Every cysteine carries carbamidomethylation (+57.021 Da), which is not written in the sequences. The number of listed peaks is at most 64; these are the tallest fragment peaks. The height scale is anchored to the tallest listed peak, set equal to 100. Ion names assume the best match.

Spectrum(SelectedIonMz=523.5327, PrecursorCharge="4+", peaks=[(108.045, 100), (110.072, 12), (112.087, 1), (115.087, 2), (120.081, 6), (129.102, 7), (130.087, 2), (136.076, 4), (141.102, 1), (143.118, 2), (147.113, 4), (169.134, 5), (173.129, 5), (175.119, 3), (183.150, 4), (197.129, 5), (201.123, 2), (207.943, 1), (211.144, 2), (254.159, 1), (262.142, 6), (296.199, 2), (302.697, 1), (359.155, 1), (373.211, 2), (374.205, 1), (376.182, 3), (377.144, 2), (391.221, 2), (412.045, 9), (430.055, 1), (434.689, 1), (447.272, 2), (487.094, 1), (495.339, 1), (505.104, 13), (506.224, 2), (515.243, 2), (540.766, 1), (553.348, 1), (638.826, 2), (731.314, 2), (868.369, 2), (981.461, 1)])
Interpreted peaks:
| m/z | ion |
|---|---|
| 147.11 | y1 |
| 515.24 | y4 |
| 731.31 | y6 |
| 868.37 | y7 |
| 434.69 | y7++ |
| 981.46 | y8 |
| 540.77 | y9++ |
| 638.83 | y11++ |
| 201.12 | b2 |
| 129.10 | y1-H2O |
| 130.09 | y1-NH3 |
| 173.13 | a2 |
| 110.07 | immonium H |
| 136.08 | immonium Y |
Suggested sequence: SIAPIYGIPVVLHTDHCAK [good, 90%]
Formula: C95H151N25O26S; Monoisotopic mass: 2090.0983 Da; Share of listed intensity explained: 20%; Cleavages seen: 8 of 18; Protein's organism: Neurospora crassa; Stretches of unproven order: S1-I2, A3-I8, P9-V10, T14-D15, H16-A18

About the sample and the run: The sample under study is from Neurospora crassa. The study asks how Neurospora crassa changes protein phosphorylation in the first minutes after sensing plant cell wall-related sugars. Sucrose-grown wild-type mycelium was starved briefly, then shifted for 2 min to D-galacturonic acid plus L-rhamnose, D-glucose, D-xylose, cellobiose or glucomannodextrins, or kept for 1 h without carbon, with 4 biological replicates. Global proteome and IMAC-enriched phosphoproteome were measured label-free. Sample conditions: strain: FGSC 2489; genotype: wild type; medium: Vogel's salts, pre-grown on 2% sucrose; treatment: D-xylose; dose: 2 mM; time: 2 minute; extract: IMAC phosphopeptide enrichment. Digestion: trypsin. Acquisition instrument: Q Exactive.